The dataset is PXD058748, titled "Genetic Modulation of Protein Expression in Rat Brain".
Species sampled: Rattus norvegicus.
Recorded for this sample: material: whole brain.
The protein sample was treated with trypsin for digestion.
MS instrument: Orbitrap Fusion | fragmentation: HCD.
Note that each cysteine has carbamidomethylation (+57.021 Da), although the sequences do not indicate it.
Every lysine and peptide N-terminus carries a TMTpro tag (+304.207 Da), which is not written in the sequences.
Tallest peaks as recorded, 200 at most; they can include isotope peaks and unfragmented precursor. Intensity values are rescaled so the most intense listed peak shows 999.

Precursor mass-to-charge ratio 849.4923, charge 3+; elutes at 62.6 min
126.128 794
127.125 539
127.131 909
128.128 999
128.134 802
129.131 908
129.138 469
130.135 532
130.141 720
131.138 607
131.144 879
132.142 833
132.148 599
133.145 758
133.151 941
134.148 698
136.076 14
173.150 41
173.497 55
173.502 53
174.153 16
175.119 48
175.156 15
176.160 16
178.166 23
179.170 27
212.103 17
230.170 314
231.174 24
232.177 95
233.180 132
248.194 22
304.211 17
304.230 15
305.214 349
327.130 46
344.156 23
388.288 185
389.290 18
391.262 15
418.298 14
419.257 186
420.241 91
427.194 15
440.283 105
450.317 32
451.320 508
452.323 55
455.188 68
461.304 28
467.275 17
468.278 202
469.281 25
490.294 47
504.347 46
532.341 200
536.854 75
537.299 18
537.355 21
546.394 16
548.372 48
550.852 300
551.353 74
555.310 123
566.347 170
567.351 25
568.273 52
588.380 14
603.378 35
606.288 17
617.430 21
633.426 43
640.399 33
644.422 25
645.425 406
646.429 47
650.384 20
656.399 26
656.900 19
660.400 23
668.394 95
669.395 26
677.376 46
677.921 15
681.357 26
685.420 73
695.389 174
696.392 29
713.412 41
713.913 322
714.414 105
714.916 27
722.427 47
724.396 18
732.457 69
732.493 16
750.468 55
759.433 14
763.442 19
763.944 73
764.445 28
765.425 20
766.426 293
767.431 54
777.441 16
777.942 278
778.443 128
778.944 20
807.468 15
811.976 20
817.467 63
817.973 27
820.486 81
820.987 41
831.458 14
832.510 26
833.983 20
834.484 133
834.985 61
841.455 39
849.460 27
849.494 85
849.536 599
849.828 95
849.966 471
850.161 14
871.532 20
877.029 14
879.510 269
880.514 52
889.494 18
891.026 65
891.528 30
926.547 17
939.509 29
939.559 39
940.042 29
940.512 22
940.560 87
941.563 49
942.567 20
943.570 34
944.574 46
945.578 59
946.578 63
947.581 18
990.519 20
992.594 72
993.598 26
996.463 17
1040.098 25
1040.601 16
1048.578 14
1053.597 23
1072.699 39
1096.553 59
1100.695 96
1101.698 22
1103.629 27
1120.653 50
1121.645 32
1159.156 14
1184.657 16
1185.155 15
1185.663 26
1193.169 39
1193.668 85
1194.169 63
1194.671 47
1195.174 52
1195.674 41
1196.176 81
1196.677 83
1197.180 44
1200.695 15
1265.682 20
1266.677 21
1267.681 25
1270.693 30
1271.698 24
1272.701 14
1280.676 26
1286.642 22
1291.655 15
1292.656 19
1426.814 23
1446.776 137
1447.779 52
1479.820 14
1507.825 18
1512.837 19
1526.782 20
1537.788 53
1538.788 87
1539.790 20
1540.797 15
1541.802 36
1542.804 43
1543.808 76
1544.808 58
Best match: YSLKPNDQILAEDK
ID confidence: firm, 99%
Mods: only the fixed ones
Share of listed intensity explained: 73%
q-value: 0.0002
Protein: Adenosine kinase (Adk, Q64640)
Protein's organism: Rattus norvegicus
Residues the ladder does not order: P5-N6
Ion assignments: reporter = 126.128; reporter = 127.125; reporter = 127.131; reporter = 128.128; reporter = 128.134; reporter = 129.131; reporter = 129.138; reporter = 130.135; reporter = 130.141; reporter = 131.138; reporter = 131.144; reporter = 132.142; reporter = 132.148; reporter = 133.145; reporter = 133.151; reporter = 134.148; immonium Y = 136.076; internal PN = 212.103; intact tag = 305.214; internal PND = 327.130; a1 = 440.283; y1 = 451.320; y1 M+1 = 452.323; internal PNDQ = 455.188; b1 = 468.278; b1 M+1 = 469.281; b2-H2O = 537.299; internal LK = 546.394; b4²⁺ = 550.852; b4²⁺ M+1 = 551.353; b2 = 555.310; y2 = 566.347; y2 M+1 = 567.351; internal PNDQI = 568.273; internal SLK = 633.426; a3 = 640.399; b3-H2O = 650.384; b6²⁺ = 656.399; b6²⁺ M+1 = 656.900; b3 = 668.394; b3 M+1 = 669.395; y3-H2O = 677.376; internal PNDQIL = 681.357; y3 = 695.389; y3 M+1 = 696.392; b7²⁺ = 713.913; b7²⁺ M+1 = 714.414; b7²⁺ M+2 = 714.916; internal KPND = 759.433; y4 = 766.426; y4 M+1 = 767.431; b8²⁺ = 777.942; b8²⁺ M+1 = 778.443; b8²⁺ M+2 = 778.944; b9²⁺ = 834.484; b9²⁺ M+1 = 834.985; precursor³⁺ = 849.494; precursor³⁺ M+1 = 849.828; precursor³⁺ M+2 = 850.161; y5 = 879.510; y5 M+1 = 880.514; b10²⁺ = 891.026; b10²⁺ M+1 = 891.528; b11²⁺ = 926.547; y11²⁺ = 940.042; y6 = 992.594; y6 M+1 = 993.598; y13²⁺ = 1040.098; y13²⁺ M+1 = 1040.601; b13²⁺ = 1048.578; a4 = 1072.699; b4 = 1100.695; b4 M+1 = 1101.698; y7-NH3 = 1103.629; y7 = 1120.653; b7 = 1426.814; y10 = 1446.776; y10 M+1 = 1447.779